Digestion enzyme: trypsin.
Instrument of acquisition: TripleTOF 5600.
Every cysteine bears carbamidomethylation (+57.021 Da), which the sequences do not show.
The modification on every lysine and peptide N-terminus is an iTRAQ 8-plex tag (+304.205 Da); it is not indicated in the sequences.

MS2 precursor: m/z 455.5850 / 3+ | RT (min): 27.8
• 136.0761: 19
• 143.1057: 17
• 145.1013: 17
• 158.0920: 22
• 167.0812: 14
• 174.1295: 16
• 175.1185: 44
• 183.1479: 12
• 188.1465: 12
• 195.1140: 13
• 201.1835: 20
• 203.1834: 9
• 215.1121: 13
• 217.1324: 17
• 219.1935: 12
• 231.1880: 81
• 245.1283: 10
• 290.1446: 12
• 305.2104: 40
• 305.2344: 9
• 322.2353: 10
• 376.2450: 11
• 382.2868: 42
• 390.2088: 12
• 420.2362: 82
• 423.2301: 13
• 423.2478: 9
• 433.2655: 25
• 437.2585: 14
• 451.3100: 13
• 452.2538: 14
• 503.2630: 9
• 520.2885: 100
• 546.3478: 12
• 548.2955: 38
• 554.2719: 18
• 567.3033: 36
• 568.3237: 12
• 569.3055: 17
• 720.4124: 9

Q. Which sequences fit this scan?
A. DQPSLPFTR
Estimated probability: 99%

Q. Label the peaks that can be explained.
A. 158.09 = y1-NH3 | 175.12 = y1 | 305.21 = intact tag | 420.24 = b1 | 423.23 = y3 | 503.26 = y4-NH3 | 520.29 = y4 | 548.30 = b2 | 720.41 = y6

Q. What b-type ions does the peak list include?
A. b1 and b2.

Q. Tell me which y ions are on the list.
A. y1, y3, y4 and y6.